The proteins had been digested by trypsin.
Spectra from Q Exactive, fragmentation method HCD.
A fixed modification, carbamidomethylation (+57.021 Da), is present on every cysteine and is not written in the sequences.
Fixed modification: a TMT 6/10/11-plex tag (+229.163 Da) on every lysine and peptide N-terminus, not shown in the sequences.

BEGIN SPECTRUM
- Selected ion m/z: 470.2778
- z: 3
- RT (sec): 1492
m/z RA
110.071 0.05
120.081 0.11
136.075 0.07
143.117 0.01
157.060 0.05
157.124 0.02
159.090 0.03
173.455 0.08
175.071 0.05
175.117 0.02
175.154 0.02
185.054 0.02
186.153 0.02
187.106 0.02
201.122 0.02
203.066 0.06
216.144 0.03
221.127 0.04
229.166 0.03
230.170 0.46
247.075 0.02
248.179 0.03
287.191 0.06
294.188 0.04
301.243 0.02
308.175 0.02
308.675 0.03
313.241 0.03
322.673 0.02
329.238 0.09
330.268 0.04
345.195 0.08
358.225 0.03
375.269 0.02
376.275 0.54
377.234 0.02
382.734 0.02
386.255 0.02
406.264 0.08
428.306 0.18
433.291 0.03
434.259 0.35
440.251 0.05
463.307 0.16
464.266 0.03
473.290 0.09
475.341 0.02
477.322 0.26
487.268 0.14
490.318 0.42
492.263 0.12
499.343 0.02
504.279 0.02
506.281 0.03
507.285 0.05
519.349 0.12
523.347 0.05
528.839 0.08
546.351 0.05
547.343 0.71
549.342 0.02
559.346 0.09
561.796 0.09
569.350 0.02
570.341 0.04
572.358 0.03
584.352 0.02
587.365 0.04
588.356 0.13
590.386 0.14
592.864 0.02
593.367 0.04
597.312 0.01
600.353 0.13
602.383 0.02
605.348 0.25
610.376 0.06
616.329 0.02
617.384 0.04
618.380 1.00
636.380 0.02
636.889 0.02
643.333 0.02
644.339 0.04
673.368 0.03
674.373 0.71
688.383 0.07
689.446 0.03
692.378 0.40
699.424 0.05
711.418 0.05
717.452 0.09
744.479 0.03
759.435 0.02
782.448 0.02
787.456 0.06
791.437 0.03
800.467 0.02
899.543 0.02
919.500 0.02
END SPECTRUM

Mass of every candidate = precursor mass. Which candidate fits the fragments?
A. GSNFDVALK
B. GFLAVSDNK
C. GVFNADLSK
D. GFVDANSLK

B, which is GFLAVSDNK. Totals of matched b and y ions: 2 for A, 11 for B, 4 for C and 3 for D.

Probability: 99%
Explained peaks:
imm F 120.08
internal-SD-CO 175.07
internal-SD-H2O 185.05
internal-VS 187.11
internal-SD 203.07
cleaved tag 230.17
b1 287.19
y1 376.28
a2 406.26
b2 434.26
y2-NH3 473.29
y2 490.32
a3 519.35
b3 547.34
a4 590.39
y3 605.35
b4 618.38
y4-H2O 674.37
y4 692.38
b5 717.45
y5 791.44
b7 919.50